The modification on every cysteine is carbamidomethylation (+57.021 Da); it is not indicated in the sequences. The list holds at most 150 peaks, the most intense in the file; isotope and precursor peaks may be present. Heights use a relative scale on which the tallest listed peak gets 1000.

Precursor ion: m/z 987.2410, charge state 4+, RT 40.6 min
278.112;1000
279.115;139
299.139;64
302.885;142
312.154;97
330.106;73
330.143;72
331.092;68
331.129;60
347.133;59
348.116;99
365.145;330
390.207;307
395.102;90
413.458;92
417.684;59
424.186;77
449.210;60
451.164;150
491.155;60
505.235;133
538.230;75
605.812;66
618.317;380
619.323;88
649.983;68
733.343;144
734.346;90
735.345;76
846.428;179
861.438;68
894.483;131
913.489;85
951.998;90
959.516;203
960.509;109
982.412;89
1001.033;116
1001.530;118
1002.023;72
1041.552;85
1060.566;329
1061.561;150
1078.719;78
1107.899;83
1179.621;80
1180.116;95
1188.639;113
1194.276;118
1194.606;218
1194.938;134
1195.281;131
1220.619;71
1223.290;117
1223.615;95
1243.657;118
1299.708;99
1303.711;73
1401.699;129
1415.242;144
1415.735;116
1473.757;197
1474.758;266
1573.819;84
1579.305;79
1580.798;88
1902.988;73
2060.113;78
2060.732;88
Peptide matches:
#1 NYSPYYNTIDDLKDQIVDLTVGNN[Deamidated]KTLLDIDNTR isolated at M+1, 85%
Modifications: deamidation on N24
Chemical formula: C172H270N44O62
Bond coverage: 19 of 33
Organism: Homo sapiens
Order not fixed by the main ion series: N1-Y2, P4-Y6, N7-I9, D10-L12, D14-V17, L19-T20, G22-N23, N32-R34
Fragment ions:
y3 390.207
y4 505.235
y5 618.317
y6 733.343
y7 846.428
y8 959.516
y9 1060.566
y10 1188.639
y11 1303.711
y13 1474.758
y14 1573.819
y16 2+ 894.483
y17 1902.988
y17 2+ 951.998
y21 2+ 1179.621
y22 2+ 1243.657
y25 2+ 1415.242
y28 2+ 1579.305
y31 3+ 1194.276
y32 3+ 1223.290
b2 278.112
b3 365.145
b3-H2O 347.133
b3-NH3 348.116
int. PYY 424.186
int. PYYN 538.230
b2 iso1 279.115
y5 iso1 619.323
y6 iso1 734.346
y6 iso2 735.345
y9 iso1 1061.561
y21 2+ iso1 1180.116
y31 3+ iso1 1194.606
y31 3+ iso2 1194.938
y31 3+ iso3 1195.281
y32 3+ iso1 1223.615
y25 2+ iso1 1415.735

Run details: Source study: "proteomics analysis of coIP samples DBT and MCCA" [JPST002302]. The specimen is from Mus musculus. Sample details: treatment: anti-DBT antibody pull-down. Protease used: trypsin. The instrument was Q Exactive, and the fragmentation method was HCD.